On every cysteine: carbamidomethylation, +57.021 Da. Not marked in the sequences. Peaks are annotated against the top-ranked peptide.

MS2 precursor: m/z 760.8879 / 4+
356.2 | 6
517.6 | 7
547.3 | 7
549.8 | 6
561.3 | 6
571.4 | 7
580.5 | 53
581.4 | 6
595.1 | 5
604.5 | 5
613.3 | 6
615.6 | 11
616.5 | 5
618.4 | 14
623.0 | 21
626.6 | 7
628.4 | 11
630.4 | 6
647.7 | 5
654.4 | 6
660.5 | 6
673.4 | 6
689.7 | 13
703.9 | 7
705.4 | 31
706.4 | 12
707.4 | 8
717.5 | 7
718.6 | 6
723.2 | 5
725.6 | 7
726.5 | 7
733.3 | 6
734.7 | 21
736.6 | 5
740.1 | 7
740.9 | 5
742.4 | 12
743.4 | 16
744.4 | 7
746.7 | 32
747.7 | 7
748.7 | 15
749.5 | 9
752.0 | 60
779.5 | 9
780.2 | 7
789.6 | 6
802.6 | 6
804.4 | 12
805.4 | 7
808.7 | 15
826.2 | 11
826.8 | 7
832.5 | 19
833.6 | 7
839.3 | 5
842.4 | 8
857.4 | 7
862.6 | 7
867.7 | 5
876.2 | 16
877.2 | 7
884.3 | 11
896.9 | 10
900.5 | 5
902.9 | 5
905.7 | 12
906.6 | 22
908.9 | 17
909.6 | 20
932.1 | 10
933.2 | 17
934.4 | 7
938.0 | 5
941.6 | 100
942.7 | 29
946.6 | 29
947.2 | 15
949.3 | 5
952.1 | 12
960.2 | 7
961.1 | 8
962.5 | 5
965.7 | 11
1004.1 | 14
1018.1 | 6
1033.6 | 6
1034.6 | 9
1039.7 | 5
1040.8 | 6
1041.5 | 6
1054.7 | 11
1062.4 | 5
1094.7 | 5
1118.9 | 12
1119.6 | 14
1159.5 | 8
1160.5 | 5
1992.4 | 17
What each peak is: 547.3: y5 | 618.4: y6 | 705.4: y7 | 804.4: y8 | 1062.4: y10 | 1159.5: y11 | 580.5: y11^2 | 689.7: y13^2 | 867.7: y16^2 | 932.1: y17^2 | 1004.1: y19^2 | 1039.7: y20^2 | 1034.6: b10 | 561.3: b11^2 | 832.5: b16^2 | 905.7: b17^2 | 941.6: b18^2 | 628.4: b18^3 | 1054.7: b20^2 | 1118.9: b21^2 | 746.7: b21^3 | 779.5: b22^3 | 808.7: b23^3 | 908.9: b26^3 | 965.7: b28^3 | 630.4: b6-H2O | 896.9: b17-H2O^2 | 946.6: b27^3 or b9-NH3 | 706.4: y7+i | 805.4: y8+i
Putative peptide: N(deam)GKPHISVEASGEEKVFAPEEVSAMVLGK
Assignment confidence: 55%
Other possibilities: -
Observed mass: 3039.522 Da

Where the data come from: Taxonomy: Magallana gigas. Recorded for this sample: material: gill mitochondria; extract: phosphoprotein-enriched mitochondrial proteins. The protease here was trypsin. Fragment masses are of low resolution, good to about 0.5 m/z.